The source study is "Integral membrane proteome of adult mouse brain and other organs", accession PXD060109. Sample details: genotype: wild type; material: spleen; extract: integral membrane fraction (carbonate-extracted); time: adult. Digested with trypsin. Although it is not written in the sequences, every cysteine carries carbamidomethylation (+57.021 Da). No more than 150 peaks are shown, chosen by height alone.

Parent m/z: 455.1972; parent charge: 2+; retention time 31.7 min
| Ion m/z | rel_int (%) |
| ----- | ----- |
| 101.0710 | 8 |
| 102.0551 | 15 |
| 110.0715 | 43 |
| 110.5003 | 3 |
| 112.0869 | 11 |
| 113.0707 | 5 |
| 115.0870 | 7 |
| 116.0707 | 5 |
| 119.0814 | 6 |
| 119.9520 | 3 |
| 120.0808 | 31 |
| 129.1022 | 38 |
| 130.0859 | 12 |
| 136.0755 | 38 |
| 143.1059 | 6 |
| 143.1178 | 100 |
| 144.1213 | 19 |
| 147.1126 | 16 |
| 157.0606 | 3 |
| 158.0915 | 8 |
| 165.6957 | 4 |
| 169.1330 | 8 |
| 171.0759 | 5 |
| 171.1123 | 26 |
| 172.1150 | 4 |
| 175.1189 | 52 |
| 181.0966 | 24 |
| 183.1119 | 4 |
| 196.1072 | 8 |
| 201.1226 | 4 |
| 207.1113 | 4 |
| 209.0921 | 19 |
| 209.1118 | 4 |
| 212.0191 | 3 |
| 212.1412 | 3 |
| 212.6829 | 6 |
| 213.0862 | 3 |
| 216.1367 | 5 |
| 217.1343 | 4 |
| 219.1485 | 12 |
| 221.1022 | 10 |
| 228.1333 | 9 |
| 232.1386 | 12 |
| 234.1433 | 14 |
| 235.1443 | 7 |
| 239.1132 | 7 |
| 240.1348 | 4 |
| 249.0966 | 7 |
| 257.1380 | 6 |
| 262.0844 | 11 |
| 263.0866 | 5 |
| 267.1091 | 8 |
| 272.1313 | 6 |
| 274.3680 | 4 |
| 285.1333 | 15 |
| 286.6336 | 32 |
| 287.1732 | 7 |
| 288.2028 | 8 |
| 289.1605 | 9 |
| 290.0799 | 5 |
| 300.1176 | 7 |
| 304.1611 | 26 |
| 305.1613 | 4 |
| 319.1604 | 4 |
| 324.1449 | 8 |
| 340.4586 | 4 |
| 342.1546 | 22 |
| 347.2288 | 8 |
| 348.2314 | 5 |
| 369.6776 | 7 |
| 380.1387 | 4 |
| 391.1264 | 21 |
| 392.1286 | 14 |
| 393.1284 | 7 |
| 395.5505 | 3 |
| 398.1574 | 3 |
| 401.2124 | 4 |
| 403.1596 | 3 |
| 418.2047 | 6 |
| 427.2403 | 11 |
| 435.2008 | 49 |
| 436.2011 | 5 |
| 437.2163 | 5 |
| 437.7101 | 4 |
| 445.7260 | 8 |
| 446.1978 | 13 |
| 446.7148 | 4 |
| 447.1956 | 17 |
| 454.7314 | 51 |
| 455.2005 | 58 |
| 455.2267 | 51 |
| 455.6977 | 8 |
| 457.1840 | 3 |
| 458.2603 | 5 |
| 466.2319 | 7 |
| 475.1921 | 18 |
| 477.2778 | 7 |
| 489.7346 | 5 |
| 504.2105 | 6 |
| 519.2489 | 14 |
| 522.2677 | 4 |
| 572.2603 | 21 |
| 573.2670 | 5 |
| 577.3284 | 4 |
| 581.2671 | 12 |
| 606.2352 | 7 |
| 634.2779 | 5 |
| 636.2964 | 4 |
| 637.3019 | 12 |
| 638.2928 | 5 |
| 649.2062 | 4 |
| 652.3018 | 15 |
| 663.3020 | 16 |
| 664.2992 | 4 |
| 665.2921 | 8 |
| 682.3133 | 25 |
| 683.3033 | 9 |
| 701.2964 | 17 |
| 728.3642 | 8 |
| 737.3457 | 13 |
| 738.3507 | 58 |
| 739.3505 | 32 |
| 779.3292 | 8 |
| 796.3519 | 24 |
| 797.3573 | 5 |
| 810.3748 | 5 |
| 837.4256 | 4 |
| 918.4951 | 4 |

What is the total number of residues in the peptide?
A total of 7 residues.

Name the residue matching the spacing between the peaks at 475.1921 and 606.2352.
The gap amounts to 131.0431; the matching residue is methionine (M) at residue mass 131.0405.

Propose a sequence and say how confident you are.
[-17.0265]-QPEHMER - near certain, 99%

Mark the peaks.
p++ (455.20), y1 (175.12), y3 (435.20), imm(H) (110.07), y4++ (286.63), y2 (304.16), a2 (181.10), y4 (572.26), b2 (209.09), b4 (475.19), a4 (447.20), y5 (701.30), imm(E) (102.06), imm(R-NH3) (112.09), imm(Q) (101.07), y1-NH3 (158.09), p++ iso1 (455.70), b5 (606.24), y3 iso1 (436.20), y4 iso1 (573.27), y2 iso1 (305.16), b4-H2O (457.18)
Probably co-isolated: INYTENR, 2+, precursor 455.22. Ions: b2 (228.13), y2 (289.16), y3 (418.20), y4 (519.25), y5 (682.31), y6 (796.35)